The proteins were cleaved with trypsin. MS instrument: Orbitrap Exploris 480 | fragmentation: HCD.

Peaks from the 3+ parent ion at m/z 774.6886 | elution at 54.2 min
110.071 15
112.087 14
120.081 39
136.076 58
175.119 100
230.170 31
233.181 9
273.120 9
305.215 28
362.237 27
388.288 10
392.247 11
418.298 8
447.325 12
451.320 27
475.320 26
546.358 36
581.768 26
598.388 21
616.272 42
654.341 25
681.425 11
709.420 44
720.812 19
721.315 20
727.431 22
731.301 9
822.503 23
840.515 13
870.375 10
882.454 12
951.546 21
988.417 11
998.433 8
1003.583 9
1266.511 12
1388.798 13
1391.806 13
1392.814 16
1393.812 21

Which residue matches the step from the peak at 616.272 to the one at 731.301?
Gap of 115.029 observed, consistent with residue mass 115.027 for aspartate (D).

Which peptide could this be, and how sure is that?
[TMTpro]-SFDLDYDFQRDYYDR
Certainty: confident

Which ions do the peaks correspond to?
175.119: y1; 616.272: y4; 731.301: y5; 581.768: y8^2; 720.812: y10^2; 392.247: b1; 654.341: b3; 882.454: b5; 273.120: y2-NH3; 870.375: y6-NH3; 998.433: y7-NH3; 112.087: R-NH3 immonium; 120.081: F immonium; 136.076: Y immonium; 305.215: cleaved tag; 721.315: y10^2+i